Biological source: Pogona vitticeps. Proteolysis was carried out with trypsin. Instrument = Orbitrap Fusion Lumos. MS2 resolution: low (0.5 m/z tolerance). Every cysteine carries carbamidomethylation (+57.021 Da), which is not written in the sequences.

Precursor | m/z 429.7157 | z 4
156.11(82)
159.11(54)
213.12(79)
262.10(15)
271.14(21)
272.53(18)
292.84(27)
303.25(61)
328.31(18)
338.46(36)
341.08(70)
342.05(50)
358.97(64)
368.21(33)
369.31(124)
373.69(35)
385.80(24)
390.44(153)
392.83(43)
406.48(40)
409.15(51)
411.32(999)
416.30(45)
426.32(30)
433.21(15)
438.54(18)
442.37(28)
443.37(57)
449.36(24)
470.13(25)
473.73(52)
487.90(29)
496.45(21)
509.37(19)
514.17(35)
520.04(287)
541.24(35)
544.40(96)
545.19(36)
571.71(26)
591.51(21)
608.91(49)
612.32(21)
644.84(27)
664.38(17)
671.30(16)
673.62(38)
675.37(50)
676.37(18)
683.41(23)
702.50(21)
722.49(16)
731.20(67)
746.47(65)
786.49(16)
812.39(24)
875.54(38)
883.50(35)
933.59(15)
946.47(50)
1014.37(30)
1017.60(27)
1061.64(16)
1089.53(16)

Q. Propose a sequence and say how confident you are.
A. SAPDEKAAAEAMKIFH (99%)

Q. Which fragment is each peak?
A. {"y(14)^3+": 520.04, "y(4)": 544.40, "y(1)": 156.11, "y(6)": 746.47, "y(2)": 303.25, "b(2)": 159.11, "y(8)^2+": 473.73, "y(5)": 675.37, "y(8)": 946.47, "y(11)^2+": 608.91, "y(3)": 416.30, "y(7)": 875.54, "y(12)^2+": 673.62, "y(9)": 1017.60, "b(8)^2+": 385.80, "y(5) 13C": 676.37}